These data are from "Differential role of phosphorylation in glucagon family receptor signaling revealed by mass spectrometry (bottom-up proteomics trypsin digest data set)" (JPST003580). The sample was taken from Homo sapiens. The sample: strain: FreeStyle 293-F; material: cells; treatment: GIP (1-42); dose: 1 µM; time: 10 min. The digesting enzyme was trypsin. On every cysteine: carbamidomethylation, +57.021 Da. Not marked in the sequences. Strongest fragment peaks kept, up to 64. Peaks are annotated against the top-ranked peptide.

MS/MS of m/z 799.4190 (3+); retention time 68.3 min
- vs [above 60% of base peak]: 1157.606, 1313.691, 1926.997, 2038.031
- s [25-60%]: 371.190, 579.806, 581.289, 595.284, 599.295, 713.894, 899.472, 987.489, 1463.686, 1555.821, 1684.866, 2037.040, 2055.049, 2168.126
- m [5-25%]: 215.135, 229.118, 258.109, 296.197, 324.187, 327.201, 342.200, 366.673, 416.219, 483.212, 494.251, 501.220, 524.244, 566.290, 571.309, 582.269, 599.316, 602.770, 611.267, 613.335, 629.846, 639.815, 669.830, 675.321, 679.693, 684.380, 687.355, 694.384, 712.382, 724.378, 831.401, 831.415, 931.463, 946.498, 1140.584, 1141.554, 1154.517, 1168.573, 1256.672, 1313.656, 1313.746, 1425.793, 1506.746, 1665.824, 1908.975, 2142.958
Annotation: {"y4+": 524.244, "y5+": 595.284, "y6++": 366.673, "y7+": 831.415, "y9+": 987.489, "y9++": 494.251, "y11+": 1157.606, "y12+": 1256.672, "y13+": 1313.691, "y14++": 713.894, "y15+": 1555.821, "y16+": 1684.866, "y17++": 899.472, "y18+": 1926.997, "y19+": 2055.049, "y20+": 2168.126, "b2+": 229.118, "b3+": 342.200, "b5+": 599.295, "b6+": 712.382, "b10+": 1140.584, "y18-H2O+": 1908.975, "y19-H2O+": 2037.040, "y19-NH3+": 2038.031, "b3-H2O+": 324.187, "b5-H2O+": 581.289, "b5-NH3+": 582.269, "b6-H2O+": 694.384, "a5+": 571.309, "int QE": 258.109, "int LGVG": 327.201, "int IQE": 371.190, "int ELEE": 501.220}
First choice: EVIQELEELGVGIGVVHAGYER - confident
PTMs: none; Monoisotopic mass: 2395.2383 Da; Explained intensity: 74%; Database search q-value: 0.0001; Protein match: DnaJ homolog subfamily C member 16 (DNAJC16, Q9Y2G8); Measured neutral mass: 2395.235 Da; Stretches of unproven order: E1-V2, G12-I13, G14-V15, G19-R22